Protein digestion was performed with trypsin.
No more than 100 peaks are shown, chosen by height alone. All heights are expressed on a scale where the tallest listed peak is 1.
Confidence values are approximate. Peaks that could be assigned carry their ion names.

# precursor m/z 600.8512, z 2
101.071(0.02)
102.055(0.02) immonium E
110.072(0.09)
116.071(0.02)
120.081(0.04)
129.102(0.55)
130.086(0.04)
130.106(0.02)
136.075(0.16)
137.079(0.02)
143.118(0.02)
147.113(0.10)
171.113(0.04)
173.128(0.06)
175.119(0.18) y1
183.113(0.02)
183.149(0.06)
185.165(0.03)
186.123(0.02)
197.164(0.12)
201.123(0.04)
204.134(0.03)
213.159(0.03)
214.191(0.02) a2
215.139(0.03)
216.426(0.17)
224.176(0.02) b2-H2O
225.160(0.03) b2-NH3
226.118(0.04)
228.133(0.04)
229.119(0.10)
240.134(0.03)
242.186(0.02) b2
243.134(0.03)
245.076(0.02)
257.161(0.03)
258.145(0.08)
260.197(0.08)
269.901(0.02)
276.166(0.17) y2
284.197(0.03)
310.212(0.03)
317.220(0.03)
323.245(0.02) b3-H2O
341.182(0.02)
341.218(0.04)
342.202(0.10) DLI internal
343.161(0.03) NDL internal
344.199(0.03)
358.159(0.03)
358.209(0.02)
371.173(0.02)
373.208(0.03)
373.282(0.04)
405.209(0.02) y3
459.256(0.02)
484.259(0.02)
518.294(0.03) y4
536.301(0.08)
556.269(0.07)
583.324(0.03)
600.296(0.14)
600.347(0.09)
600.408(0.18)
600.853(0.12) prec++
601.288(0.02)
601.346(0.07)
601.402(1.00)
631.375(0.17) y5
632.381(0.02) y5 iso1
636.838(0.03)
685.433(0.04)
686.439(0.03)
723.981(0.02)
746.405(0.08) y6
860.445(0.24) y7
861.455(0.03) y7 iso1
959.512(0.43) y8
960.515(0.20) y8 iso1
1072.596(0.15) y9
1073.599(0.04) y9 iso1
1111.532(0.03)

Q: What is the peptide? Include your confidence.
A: KIVNDLIETR
ID confidence: 0.99

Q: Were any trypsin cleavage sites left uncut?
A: The peptide has 1, after K1.

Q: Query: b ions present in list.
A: b2.

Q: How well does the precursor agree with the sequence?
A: Calculated m/z: 600.8510; error: +0.4 ppm.